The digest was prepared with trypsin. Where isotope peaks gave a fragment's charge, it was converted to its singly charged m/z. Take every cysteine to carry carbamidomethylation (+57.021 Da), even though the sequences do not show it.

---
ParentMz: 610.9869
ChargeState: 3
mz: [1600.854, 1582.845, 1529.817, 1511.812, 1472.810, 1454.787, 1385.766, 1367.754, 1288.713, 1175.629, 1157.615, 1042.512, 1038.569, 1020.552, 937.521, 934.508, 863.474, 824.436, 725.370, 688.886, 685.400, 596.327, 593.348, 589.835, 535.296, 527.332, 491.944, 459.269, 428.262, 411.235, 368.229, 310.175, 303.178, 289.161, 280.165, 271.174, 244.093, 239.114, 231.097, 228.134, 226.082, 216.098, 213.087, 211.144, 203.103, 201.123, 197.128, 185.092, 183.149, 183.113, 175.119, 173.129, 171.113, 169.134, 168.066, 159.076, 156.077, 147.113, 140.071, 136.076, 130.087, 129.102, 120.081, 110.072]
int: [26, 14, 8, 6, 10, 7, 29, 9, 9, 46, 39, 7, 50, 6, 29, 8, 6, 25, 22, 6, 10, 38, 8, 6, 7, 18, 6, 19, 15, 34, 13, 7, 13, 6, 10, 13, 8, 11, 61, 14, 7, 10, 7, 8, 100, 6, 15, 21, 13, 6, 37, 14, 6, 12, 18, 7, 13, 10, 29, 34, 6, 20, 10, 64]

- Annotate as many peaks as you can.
  175.119 (y1 +R) | 289.161 (y2 +N) | 459.269 (y4 +GI) | 596.327 (y5 +H) | 725.370 (y6 +E) | 824.436 (y7 +V) | 937.521 (y8 +L) | 1038.569 (y9 +T) | 1175.629 (y10 +H) | 1288.713 (y11 +L) | 1385.766 (y12 +P) | 1472.810 (y13 +S) | 1529.817 (y14 +G) | 1600.854 (y15 +A) | 231.097 (b2 +TE) | 1020.552 (y9-H2O) | 1157.615 (y10-H2O) | 1367.754 (y12-H2O) | 1454.787 (y13-H2O) | 1511.812 (y14-H2O) | 1582.845 (y15-H2O) | 213.087 (b2-H2O) | 203.103 (a2) | 171.113 (internal GI) | 183.149 (internal PL-CO) | 185.092 (internal SP) | 211.144 (internal PL) | 216.098 (internal AGS) | 228.134 (internal IN) | 239.114 (internal HT) | 110.072 (imm H)

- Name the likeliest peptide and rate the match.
  TEAGSPLHTLVEHGINR 0.99

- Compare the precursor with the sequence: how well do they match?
  With a calculated m/z of 610.9867, the error comes to +0.3 ppm.

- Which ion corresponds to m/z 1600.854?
  The ion y15 accounts for m/z 1600.854: the last 15 residues (AGSPLHTLVEHGINR), charge 1+.

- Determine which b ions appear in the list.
  b2.